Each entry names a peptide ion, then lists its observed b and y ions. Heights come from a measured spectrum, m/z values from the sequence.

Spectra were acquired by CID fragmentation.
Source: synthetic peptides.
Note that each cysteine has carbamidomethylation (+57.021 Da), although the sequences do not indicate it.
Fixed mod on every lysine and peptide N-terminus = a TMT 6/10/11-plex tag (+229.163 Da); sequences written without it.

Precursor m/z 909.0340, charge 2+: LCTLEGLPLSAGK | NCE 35
343.25 9 b1
376.28 7 y1
433.30 11 y2
503.28 8 b2
504.33 8 y3
591.37 17 y4
604.33 14 b3
704.45 4 y5
717.42 21 b4
801.50 100 y6
846.46 34 b5
903.48 3 b6
971.61 35 y8
1016.56 62 b7
1100.65 15 y9
1113.62 2 b8
1213.74 6 y10
1226.70 7 b9
1313.73 3 b10
1314.78 7 y11
1384.77 3 b11
1441.79 4 b12
1474.81 7 y12

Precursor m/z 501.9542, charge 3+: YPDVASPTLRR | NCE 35
175.12 2 y1
321.71 6 y5²⁺
365.22 4 y6²⁺
393.23 4 b1
400.74 2 y7²⁺
450.27 100 y8²⁺
490.29 2 b2
556.31 2 y10²⁺
605.31 42 b3
642.40 3 y5
665.37 9 b10²⁺
704.38 5 b4
729.44 1 y6
775.42 3 b5
862.45 2 b6

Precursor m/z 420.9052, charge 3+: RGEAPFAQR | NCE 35
175.12 26 y1
193.64 7 b1²⁺
222.15 4 b2²⁺
286.67 100 b3²⁺
303.18 4 y2
309.67 56 y5²⁺
322.19 41 b4²⁺
370.72 19 b5²⁺
374.21 26 y3
409.71 11 y7²⁺
444.25 52 b6²⁺
479.77 78 b7²⁺
521.28 26 y4
543.80 96 b8²⁺
618.34 52 y5
643.37 4 b4
689.37 19 y6

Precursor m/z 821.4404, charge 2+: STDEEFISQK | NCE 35
317.20 7 b1
376.28 23 y1
418.25 6 b2
504.33 13 y2
533.28 96 b3
591.37 64 y3
662.32 21 b4
663.34 3 y9²⁺
704.45 24 y4
791.36 38 b5
851.52 33 y5
938.43 45 b6
980.56 25 y6
1051.51 44 b7
1109.60 100 y7
1138.55 11 b8
1224.63 11 y8
1266.61 12 b9
1325.68 14 y9

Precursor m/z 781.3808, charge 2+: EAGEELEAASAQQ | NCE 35
275.14 8 y2
346.17 7 y3
359.21 3 b1
430.25 2 b2
433.20 20 y4
487.27 12 b3
504.24 10 y5
575.28 17 y6
616.31 5 b4
704.32 10 y7
745.36 14 b5
817.41 3 y8
858.44 17 b6
946.45 2 y9
987.48 44 b7
1058.52 34 b8
1129.56 100 b9
1203.55 2 y12
1216.59 37 b10
1287.63 49 b11
1415.69 3 b12

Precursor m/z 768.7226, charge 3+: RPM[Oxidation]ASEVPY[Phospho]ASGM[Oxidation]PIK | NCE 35
293.71 4 y3²⁺
367.23 2 y4²⁺
376.28 15 y1
386.27 9 b1
394.72 3 b5²⁺
459.24 45 b6²⁺
489.36 4 y2
508.77 100 b7²⁺
557.30 3 b8²⁺
586.41 80 y3
596.29 1 y8²⁺
630.36 1 b3
644.81 55 y9²⁺
678.81 11 b9²⁺
694.35 5 y10²⁺
701.40 2 b4
714.33 11 b10²⁺
733.45 6 y4
757.85 2 b11²⁺
786.36 8 b12²⁺
788.43 2 b5
790.47 9 y5
802.39 2 y12²⁺
859.88 67 b13²⁺
877.50 12 y6
908.40 1 b14²⁺
917.47 14 b6
948.54 5 y7
959.95 11 y15²⁺
964.95 4 b15²⁺
1016.54 63 b7
1191.57 3 y8
1288.62 54 y9
1356.62 1 b9
1387.69 4 y10
1427.66 2 b10

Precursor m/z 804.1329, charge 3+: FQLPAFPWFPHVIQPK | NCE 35
237.17 1 y2²⁺
376.28 14 y1
377.24 5 b1
473.33 100 y2
475.80 11 y6²⁺
505.30 11 b2
524.33 50 y7²⁺
597.86 7 y8²⁺
601.39 19 y3
618.38 27 b3
690.90 1 y9²⁺
714.47 87 y4
715.43 28 b4
739.43 25 y10²⁺
786.47 26 b5
812.96 3 y11²⁺
813.54 28 y5
848.96 76 b12²⁺
897.01 25 y13²⁺
905.51 56 b13²⁺
933.54 95 b6
950.60 15 y6
953.55 5 y14²⁺
969.54 62 b14²⁺
1017.58 1 y15²⁺
1018.06 1 b15²⁺
1030.59 3 b7
1047.65 62 y7
1194.72 4 y8
1216.67 21 b8
1363.74 59 b9
1380.80 2 y9
1477.85 2 y10